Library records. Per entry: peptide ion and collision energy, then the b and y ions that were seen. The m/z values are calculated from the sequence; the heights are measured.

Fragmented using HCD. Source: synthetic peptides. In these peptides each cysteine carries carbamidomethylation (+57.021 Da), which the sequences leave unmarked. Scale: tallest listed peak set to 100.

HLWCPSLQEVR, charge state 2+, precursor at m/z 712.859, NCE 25
175.119	2	y1
251.150	63	b2
274.187	6	y2
437.230	13	b3
494.748	3	y8(2+)
597.260	12	b4
644.329	3	y10(2+)
828.457	30	y7
988.488	31	y8
1151.530	5	b9
1174.567	100	y9
1250.599	2	b10
1287.651	15	y10

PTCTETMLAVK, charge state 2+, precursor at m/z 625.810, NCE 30
147.113	35	y1
199.108	56	b2
246.181	24	y2
317.218	22	y3
359.138	14	b3
430.302	12	y4
460.186	6	b4
526.759	14	y9(2+)
561.343	8	y5
577.283	14	y10(2+)
589.229	9	b5
662.391	24	y6
690.276	7	b6
791.433	30	y7
821.317	19	b7
892.481	62	y8
934.401	12	b8
1005.438	16	b9
1052.511	100	y9
1104.506	3	b10
1153.559	68	y10

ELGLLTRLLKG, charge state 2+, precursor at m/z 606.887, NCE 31
204.134	62	y2
243.134	32	b2
300.155	41	b3
317.218	9	y3
392.240	3	b7(2+)
400.771	6	y7(2+)
413.239	16	b4
430.302	5	y4
448.782	4	b8(2+)
457.313	9	y8(2+)
485.824	49	y9(2+)
526.324	3	b5
542.366	29	y10(2+)
569.371	5	b10(2+)
586.404	11	y5
627.371	2	b6
687.451	56	y6
783.472	10	b7
800.535	84	y7
896.556	20	b8
913.619	14	y8
970.641	100	y9
1009.640	52	b9

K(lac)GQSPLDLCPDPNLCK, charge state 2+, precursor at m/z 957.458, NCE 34
147.113	100	y1
258.145	76	b2
570.288	65	b5
683.372	42	b6
798.399	39	b7

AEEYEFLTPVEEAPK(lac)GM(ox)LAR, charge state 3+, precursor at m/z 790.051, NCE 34
175.119	55	y1
201.087	44	b2
330.130	23	b3
430.737	60	y7(2+)
563.297	21	y5
693.358	6	y12(2+)
763.413	12	y6
769.304	7	b6
860.466	100	y7
882.388	8	b7
903.428	6	b15(2+)
931.503	22	y8
983.436	11	b8
1060.546	21	y9
1189.588	19	y10
1288.657	7	y11
1385.709	12	y12

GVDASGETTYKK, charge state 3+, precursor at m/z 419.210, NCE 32
147.113	32	y1
157.097	75	b2
272.124	18	b3
275.208	35	y2
320.687	5	y5(2+)
385.208	5	y6(2+)
413.719	23	y7(2+)
438.271	26	y3
457.235	88	y8(2+)
492.753	25	y9(2+)
539.319	32	y4
550.267	28	y10(2+)
640.366	65	y5
769.409	23	y6
826.430	77	y7
913.463	100	y8
984.500	2	y9

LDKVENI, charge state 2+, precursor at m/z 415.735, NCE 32
132.102	18	y1
229.118	18	b2
246.145	5	y2
357.213	8	b3
456.282	15	b4
585.324	13	b5
602.351	100	y5
699.367	11	b6
717.378	15	y6

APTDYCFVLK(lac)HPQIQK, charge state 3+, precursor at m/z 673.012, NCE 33
147.113	34	y1
169.097	37	b2
270.145	10	b3
275.171	14	y2
375.716	7	y6(2+)
385.172	7	b4
388.255	12	y3
516.314	7	y4
532.317	9	y8(2+)
548.235	4	b5
581.851	8	y9(2+)
613.367	100	y5
655.385	12	y10(2+)
750.426	36	y6
950.542	36	y7
1063.626	55	y8
1162.694	18	y9
1309.763	16	y10

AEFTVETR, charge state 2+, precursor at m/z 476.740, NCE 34
175.119	17	y1
201.087	45	b2
252.642	1	y4(2+)
276.167	43	y2
303.166	1	y5(2+)
348.155	3	b3
376.701	1	y6(2+)
405.209	30	y3
449.203	1	b4
504.278	46	y4
605.325	74	y5
752.394	100	y6
881.436	4	y7

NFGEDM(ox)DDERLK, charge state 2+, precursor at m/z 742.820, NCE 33
147.113	58	y1
262.119	79	b2
319.140	25	b3
416.298	17	y3
461.719	20	y7(2+)
545.341	75	y4
612.264	40	y10(2+)
660.367	18	y5
669.767	16	b11(2+)
685.798	26	y11(2+)
775.394	43	y6
922.430	27	y7
1037.457	45	y8
1223.521	100	y10